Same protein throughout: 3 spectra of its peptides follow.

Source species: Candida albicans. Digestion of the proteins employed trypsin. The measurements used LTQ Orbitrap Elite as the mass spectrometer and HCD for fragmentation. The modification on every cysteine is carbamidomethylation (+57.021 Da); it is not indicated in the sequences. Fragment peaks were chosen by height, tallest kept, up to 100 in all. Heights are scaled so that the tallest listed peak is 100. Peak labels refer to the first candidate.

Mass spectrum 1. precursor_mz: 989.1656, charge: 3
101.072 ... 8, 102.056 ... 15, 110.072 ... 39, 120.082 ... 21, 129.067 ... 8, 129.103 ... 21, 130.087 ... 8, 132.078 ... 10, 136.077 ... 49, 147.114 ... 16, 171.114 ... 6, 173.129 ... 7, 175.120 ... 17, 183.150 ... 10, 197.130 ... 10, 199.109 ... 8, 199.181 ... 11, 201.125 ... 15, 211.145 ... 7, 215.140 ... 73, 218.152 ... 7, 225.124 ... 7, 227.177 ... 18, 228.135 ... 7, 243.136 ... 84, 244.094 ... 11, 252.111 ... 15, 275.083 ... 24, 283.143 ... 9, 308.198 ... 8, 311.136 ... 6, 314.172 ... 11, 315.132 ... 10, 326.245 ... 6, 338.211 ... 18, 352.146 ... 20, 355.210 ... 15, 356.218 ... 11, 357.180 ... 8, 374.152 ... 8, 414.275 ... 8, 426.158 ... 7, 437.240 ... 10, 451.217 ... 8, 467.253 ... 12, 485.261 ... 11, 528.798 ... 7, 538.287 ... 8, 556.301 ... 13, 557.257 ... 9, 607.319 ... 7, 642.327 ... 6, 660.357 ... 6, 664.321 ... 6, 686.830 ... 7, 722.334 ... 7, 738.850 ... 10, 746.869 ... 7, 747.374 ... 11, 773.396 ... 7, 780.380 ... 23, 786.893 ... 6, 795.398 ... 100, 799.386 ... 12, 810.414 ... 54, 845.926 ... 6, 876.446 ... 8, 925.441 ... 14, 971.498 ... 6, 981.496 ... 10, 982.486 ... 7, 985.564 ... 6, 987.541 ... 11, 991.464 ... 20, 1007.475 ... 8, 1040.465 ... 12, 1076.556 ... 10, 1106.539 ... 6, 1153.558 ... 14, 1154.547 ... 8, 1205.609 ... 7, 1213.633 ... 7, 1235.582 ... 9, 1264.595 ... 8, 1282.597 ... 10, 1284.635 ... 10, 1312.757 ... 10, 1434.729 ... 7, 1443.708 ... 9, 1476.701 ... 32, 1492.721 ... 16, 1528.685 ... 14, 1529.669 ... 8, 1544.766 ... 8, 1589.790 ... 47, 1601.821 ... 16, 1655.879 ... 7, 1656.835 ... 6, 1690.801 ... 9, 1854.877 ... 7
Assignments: 101.072 imm(Q), 102.056 a1, 110.072 imm(H), 129.103 y1-H2O, 130.087 y1-NH3, 136.077 imm(Y), 147.114 y1, 171.114 TP-CO internal, 183.150 PL-CO internal, 199.109 TP internal, 199.181 II-CO internal, 201.125 y2-NH3, 211.145 PL internal, 215.140 a2, 218.152 y2, 225.124 b2-H2O, 227.177 II internal, 243.136 b2, 244.094 QD internal, 308.198 PPL internal, 314.172 IEA internal, 315.132 AQD internal, 338.211 b3-H2O, 355.210 y3, 356.218 b3, 357.180 y7++, 437.240 PPLE internal, 467.253 b4-H2O, 485.261 b4, 538.287 b5-H2O, 556.301 b5, 642.327 y6, 746.869 y14++, 747.374 y14++ iso1, 786.893 y15-NH3++, 795.398 y15++, 799.386 b7, 810.414 y8, 845.926 y16++, 925.441 y9, 981.496 b9-H2O, 982.486 b9-NH3, 1040.465 y10, 1153.558 y11, 1205.609 y22++, 1264.595 y12-H2O, 1282.597 y12, 1492.721 y14, 1589.790 y15, 1690.801 y16
Peptide call: EIIEAQDISIYTPPLELDDPASAEHAK
Assignment confidence: almost certain, 99%

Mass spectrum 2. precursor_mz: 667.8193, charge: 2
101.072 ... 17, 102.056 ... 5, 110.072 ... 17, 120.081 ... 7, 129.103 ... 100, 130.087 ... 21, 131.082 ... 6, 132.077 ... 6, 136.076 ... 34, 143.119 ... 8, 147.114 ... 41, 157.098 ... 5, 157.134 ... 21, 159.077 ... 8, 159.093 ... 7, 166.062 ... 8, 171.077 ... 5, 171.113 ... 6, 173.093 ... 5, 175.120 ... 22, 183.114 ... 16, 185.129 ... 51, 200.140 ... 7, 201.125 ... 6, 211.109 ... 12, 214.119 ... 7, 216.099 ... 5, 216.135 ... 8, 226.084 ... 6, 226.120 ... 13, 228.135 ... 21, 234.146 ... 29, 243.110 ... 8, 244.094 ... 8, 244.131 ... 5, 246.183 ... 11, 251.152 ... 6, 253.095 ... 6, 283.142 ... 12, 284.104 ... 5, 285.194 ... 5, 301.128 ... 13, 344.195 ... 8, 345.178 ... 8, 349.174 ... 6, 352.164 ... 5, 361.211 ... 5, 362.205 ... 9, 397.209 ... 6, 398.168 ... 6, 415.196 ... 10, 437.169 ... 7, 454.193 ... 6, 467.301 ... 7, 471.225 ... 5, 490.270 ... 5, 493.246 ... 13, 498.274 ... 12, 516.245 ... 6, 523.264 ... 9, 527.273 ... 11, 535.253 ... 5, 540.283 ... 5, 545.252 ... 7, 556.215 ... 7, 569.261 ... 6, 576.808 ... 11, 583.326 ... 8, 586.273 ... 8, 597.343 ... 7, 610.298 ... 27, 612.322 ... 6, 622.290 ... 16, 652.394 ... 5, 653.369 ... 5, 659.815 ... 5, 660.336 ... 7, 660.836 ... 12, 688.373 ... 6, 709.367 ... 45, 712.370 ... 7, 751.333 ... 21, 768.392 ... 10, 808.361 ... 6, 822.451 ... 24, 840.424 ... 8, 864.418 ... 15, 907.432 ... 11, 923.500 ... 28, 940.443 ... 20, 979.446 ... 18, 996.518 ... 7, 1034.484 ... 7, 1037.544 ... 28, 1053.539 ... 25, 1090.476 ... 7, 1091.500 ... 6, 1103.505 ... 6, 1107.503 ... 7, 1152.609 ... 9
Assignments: 101.072 imm(Q), 102.056 imm(E), 129.103 y1-H2O, 130.087 y1-NH3, 147.114 y1, 200.140 a2, 211.109 b2-NH3, 216.135 y2-H2O, 228.135 b2, 234.146 y2, 344.195 y3-H2O, 345.178 y3-NH3, 362.205 y3, 454.193 b4-NH3, 471.225 b4, 493.246 y4, 545.252 y9-H2O++, 622.290 y5, 751.333 y6, 864.418 y7, 979.446 y8, 1090.476 y9-NH3, 1107.503 y9
Peptide call: LNQDLEEMQSK
Assignment confidence: almost certain, 99%

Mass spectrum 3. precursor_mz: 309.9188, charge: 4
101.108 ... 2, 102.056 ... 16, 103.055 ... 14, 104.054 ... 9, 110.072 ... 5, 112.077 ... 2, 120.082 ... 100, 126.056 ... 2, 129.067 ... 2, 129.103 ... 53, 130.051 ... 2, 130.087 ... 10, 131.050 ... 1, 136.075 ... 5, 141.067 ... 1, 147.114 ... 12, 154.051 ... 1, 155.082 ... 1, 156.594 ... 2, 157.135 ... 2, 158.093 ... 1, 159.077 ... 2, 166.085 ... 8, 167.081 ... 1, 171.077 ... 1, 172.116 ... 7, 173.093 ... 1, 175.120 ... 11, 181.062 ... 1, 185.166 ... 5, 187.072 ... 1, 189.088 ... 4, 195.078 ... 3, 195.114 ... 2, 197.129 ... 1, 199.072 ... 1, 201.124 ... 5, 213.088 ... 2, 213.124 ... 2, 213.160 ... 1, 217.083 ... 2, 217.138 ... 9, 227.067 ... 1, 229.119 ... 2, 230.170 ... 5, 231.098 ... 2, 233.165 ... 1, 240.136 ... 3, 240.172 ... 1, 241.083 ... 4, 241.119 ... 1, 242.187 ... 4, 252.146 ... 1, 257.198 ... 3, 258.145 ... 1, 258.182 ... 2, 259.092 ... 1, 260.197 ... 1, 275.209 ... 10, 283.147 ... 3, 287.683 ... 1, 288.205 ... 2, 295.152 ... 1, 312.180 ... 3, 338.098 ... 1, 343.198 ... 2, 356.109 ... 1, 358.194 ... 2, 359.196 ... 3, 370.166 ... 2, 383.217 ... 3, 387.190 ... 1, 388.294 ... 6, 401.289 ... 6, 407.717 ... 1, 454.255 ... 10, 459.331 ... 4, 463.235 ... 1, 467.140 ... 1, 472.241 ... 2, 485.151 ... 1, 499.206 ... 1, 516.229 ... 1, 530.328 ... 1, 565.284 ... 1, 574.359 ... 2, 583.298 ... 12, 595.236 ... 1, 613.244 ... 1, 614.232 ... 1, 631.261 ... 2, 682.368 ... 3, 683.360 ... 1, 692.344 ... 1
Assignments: 101.108 imm(K), 102.056 imm(E), 120.082 imm(F), 129.103 y1-H2O, 130.087 y1-NH3, 147.114 y1, 230.170 y4++, 257.198 y2-H2O, 258.182 y2-NH3, 275.209 y2, 287.683 y5++, 343.198 y6-H2O++, 387.190 KEE internal, 388.294 y3, 407.717 y7-H2O++, 459.331 y4, 472.241 y8-H2O++, 516.229 KEEE internal, 574.359 y5
Peptide call: FKEEEDALKK
Assignment confidence: almost certain, 99%

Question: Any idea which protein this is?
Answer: Septin (CDC12, A0A1D8PCY5).

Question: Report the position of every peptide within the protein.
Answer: EIIEAQDISIYTPPLELDDPASAEHAK (191-217), FKEEEDALKK (335-344), LNQDLEEMQSK (371-381).

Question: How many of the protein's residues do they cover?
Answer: Coverage 12% (48/397 residues).